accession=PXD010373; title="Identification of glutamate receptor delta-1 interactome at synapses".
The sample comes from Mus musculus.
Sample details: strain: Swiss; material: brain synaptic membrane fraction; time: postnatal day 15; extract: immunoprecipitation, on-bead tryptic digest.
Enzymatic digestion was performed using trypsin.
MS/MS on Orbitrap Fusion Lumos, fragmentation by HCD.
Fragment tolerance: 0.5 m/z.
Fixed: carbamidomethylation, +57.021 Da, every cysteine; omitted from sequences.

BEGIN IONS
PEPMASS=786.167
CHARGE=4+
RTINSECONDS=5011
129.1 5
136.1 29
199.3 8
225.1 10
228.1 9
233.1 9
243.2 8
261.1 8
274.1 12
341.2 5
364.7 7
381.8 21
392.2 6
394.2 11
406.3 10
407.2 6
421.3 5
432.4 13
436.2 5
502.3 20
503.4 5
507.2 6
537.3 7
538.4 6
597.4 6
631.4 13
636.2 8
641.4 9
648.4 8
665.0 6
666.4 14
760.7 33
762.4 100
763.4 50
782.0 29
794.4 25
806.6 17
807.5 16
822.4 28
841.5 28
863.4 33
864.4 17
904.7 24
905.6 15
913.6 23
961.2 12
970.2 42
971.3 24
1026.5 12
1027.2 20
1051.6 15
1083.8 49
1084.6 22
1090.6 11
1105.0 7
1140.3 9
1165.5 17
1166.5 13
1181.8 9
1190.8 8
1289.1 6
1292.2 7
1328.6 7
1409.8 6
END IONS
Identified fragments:
y2 +VR 274.1
y4 +PM 502.3
y6 +PY 762.4
y6^2+ 381.8
y7 +T 863.4
y7^2+ 432.4
y9 +NL 1090.6
b5 631.4
b6^2+ +P 364.7
b7 +L 841.5
b7^2+ 421.3
b9 +PL 1051.6
b16^2+ 913.6
b17^2+ +L 970.2
b18^2+ +L 1026.5
b19^2+ +N 1083.8
b20^2+ +L 1140.3
b20^3+ 760.7
b21^2+ +T 1190.8
b16-18^2+ 904.7
b17-18^2+ 961.2
b21-18^2+ 1181.8
y14-18^2+ or b21^3+ 794.4
p-18^4+ 782.0
imm(Y) 136.1
y4 13C 503.4
y6 13C 763.4
y7 13C 864.4
Peptide call: LRETMPLPLKNQDDSSLLNLTPYPMVR
Certainty: 0.99
Modified residues: none | Elemental formula: C138H229N37O42S2 | Bonds covered: 12 of 26 | Source protein: Regulator of G-protein signaling 7-binding protein (Rgs7bp, Q8BQP9) | Protein's organism: Mus musculus | Residues the ladder does not order: L1-M5, P8-L9, K10-S16, P22-Y23, P24-M25, V26-R27